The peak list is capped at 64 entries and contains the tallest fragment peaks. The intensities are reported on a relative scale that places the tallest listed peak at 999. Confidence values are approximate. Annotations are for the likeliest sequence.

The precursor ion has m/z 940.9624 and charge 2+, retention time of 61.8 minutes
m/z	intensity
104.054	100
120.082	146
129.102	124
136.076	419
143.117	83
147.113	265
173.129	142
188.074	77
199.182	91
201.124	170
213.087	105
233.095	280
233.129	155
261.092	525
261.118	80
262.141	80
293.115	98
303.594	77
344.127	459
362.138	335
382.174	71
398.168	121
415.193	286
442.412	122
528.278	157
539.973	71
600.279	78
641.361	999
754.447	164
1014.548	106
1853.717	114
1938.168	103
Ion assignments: y_5 = 641.361; b_2 = 261.092; b_3-H2O = 344.127; Y immonium = 136.076; b_3 = 362.138; y_3 = 415.193; a_2 = 233.095; y_1 = 147.113; internal-TV = 201.124; y_6 = 754.447; y_4 = 528.278; internal-TV-CO = 173.129; y_1-H2O = 129.102; y_3-NH3 = 398.168; M immonium = 104.054; internal-YE = 293.115; y_2 = 262.141; internal-IH[Oxidation]D = 382.174
Proposed peptide: METVYENPYILIH[Oxidation]DK (high)
Calculated monoisotopic mass: 1879.9026 Da | Backbone bonds with an ion: 8 of 14 | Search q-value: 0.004 | Precursor neutral mass: 1879.910 Da | Residues the ladder does not order: M1-E2, V4-Y9

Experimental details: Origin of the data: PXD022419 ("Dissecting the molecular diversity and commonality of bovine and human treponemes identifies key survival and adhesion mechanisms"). Sample details: material: cell pellet. Proteins were proteolysed with trypsin. Run on Q Exactive.